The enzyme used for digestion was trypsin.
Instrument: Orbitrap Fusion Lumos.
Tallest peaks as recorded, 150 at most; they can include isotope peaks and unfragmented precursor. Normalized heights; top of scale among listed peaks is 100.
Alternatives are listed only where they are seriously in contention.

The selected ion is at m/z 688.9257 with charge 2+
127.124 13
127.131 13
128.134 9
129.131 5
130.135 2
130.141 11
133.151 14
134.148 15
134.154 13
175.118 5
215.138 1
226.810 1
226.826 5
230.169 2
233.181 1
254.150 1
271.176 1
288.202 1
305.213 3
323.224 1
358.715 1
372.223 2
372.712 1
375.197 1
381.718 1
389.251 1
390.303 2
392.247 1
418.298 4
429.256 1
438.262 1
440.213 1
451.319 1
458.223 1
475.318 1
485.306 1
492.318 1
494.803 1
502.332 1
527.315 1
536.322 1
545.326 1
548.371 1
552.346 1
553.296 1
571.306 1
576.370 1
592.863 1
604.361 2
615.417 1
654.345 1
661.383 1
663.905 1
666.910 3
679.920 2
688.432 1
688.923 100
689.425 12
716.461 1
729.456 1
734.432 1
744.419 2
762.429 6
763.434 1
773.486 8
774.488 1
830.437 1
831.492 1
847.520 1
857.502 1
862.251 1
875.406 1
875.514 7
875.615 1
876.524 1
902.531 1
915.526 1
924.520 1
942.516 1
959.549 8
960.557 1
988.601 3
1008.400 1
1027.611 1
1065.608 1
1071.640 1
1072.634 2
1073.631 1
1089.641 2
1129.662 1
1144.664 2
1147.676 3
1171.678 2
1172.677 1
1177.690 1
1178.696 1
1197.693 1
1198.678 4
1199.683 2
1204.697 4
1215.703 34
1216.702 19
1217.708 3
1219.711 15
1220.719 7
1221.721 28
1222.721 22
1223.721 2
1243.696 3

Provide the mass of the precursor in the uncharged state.
The m/z less the proton mass (1.00728), all multiplied by 2, is 1375.837 Da.

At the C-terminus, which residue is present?
Arginine (R)

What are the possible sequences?
[+304.2071]-LGEGTLITLR
Certainty: near certain, 99%

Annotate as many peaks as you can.
- precursor++, 688.923
- tag reporter, 134.148
- tag reporter, 133.151
- tag reporter, 127.131
- tag reporter, 134.154
- tag reporter, 127.124
- precursor++ isotope, 689.425
- tag reporter, 130.141
- tag reporter, 128.134
- y9, 959.549
- y7, 773.486
- b6, 875.514
- b5, 762.429
- y1, 175.118
- tag reporter, 129.131
- b1, 418.298
- intact tag, 305.213
- b7, 988.601
- b3, 604.361
- a1, 390.303
- precursor-H2O++, 679.920
- y3-NH3, 372.223
- b8, 1089.641
- b5-H2O, 744.419
- tag reporter, 130.135
- b8-H2O, 1071.640
- b4, 661.383
- b6-H2O, 857.502
- b2, 475.318
- y3, 389.251
- y2-NH3, 271.176
- y8, 902.531
- y2, 288.202
- y4, 502.332
- y7 isotope, 774.488
- y5, 615.417
- a6, 847.520
- y6, 716.461
- y4-NH3, 485.306
- y9 isotope, 960.557
- a3, 576.370
- y9-NH3, 942.516
- a5, 734.432
- b5 isotope, 763.434
- b6 isotope, 876.524